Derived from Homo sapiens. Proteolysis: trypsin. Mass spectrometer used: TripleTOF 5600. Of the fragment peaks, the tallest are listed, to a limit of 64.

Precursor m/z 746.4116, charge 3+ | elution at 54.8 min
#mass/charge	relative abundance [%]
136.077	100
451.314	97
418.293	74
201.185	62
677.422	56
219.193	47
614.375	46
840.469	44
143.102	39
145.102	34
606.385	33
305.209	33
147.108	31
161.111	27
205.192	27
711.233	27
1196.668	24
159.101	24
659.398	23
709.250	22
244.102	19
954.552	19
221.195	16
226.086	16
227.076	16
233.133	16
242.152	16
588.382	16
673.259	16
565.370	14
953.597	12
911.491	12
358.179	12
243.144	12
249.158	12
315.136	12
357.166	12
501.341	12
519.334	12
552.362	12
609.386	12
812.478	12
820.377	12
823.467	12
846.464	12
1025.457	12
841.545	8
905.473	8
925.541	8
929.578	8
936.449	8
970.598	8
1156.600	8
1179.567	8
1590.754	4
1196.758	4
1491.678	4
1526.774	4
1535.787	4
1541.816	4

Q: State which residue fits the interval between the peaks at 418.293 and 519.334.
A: A residue mass of 101.048, that of threonine (T), matches the observed gap of 101.041.

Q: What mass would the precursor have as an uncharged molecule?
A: It comes to 2236.213 Da, via (m/z − 1.00728) × 3.

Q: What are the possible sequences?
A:
1. (itraq8)-ITSAYLQDIENAYK(itraq8) [0.99]

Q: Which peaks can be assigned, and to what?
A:
  136.077 imm(Y)
  305.209 cleaved tag
  418.293 b_1
  451.314 y_1
  519.334 b_2
  614.375 y_2
  659.398 b_4-H2O
  812.478 a_5
  840.469 b_5
  1156.600 y_7
  1535.787 b_11-NH3

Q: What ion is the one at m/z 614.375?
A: What appears at m/z 614.375 is y_2, namely the last 2 residues (YK), charge 1+.

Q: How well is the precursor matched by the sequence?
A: Computed m/z 746.4140, giving -3.2 ppm error.